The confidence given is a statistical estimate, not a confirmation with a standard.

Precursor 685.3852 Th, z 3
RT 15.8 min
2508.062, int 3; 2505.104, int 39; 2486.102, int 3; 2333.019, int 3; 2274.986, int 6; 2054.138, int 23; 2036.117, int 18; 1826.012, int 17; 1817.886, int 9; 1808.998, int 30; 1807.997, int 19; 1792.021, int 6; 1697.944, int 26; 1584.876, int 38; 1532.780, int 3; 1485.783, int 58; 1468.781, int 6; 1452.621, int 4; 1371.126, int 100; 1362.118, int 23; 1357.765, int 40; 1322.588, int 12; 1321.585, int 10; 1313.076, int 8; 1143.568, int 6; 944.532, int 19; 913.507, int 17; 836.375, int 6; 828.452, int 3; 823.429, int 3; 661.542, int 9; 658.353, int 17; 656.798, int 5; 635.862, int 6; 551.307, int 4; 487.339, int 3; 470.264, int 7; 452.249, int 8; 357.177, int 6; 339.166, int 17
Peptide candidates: {"EVQLVQSGAEVKKPGESLR": 0.90}
PTMs: none
Formula: C88H152N26O30
Calculated monoisotopic mass: 2053.1168 Da
Bonds covered: 7 of 18
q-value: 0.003
Species: Homo sapiens
Observed mass: 2053.134 Da
Peaks accounted for:
2508.062, int 3 (?); 2505.104, int 39 (?); 2486.102, int 3 (?); 2333.019, int 3 (?); 2274.986, int 6 (?); 2054.138, int 23 (precursor); 2036.117, int 18 (?); 1826.012, int 17 (y17); 1817.886, int 9 (?); 1808.998, int 30 (y17-17); 1807.997, int 19 (y17-18); 1792.021, int 6 (?); 1697.944, int 26 (y16); 1584.876, int 38 (y15); 1532.780, int 3 (?); 1485.783, int 58 (y14); 1468.781, int 6 (y14-17); 1452.621, int 4 (?); 1371.126, int 100 (?); 1362.118, int 23 (?); 1357.765, int 40 (y13); 1322.588, int 12 (?); 1321.585, int 10 (?); 1313.076, int 8 (?); 1143.568, int 6 (?); 944.532, int 19 (?); 913.507, int 17 (y17^2+); 836.375, int 6 (?); 828.452, int 3 (?); 823.429, int 3 (b8-18); 661.542, int 9 (?); 658.353, int 17 (y6); 656.798, int 5 (?); 635.862, int 6 (y12^2+); 551.307, int 4 (?); 487.339, int 3 (?); 470.264, int 7 (b4); 452.249, int 8 (b4-18); 357.177, int 6 (b3); 339.166, int 17 (b3-18)

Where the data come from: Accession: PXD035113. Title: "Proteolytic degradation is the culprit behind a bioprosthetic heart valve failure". The origin of the sample is Homo sapiens. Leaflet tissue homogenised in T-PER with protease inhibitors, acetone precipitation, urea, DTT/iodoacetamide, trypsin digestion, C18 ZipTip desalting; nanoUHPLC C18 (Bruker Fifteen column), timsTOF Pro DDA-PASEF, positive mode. The protease here was trypsin.